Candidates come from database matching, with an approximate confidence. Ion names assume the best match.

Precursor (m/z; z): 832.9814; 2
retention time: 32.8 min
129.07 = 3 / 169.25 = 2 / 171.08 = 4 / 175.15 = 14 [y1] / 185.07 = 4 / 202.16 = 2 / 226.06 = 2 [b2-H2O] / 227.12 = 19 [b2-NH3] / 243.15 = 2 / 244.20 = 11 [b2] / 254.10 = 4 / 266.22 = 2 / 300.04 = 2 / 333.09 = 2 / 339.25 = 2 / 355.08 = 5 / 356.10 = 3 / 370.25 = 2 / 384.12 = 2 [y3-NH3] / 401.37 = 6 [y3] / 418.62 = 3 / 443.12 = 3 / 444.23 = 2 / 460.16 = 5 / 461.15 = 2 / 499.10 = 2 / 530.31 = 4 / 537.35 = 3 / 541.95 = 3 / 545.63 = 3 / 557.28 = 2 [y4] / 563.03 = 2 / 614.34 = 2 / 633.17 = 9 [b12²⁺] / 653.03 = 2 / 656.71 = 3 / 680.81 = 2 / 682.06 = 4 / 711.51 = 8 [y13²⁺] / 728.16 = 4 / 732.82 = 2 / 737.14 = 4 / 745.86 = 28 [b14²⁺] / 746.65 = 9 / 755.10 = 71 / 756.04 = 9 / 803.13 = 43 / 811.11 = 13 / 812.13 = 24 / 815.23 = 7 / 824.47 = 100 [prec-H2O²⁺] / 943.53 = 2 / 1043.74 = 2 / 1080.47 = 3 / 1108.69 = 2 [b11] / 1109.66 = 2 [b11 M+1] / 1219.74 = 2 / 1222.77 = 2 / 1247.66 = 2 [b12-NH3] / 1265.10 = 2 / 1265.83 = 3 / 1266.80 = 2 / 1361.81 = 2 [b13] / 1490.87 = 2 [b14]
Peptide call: SRPGVALVTLNRPER
Reliability: fairly confident
Runners-up: -
Mods: none | Elemental formula: C71H125N25O21 | Monoisotopic mass: 1663.9482 Da | Intensity explained: 42% | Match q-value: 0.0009 | Measured neutral mass: 1663.948 Da | Stretches of unproven order: S1-R2, P3-N11

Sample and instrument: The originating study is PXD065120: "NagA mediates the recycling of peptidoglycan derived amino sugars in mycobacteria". Taxonomy: Mycolicibacterium smegmatis. The sample: material: whole cells; medium: Middlebrook 7H9; time: mid-exponential phase (OD600 0.8); genotype: nagA deletion mutant. The digest was prepared with trypsin. The data come from Orbitrap Fusion. Fragment m/z values are accurate only to about 0.5.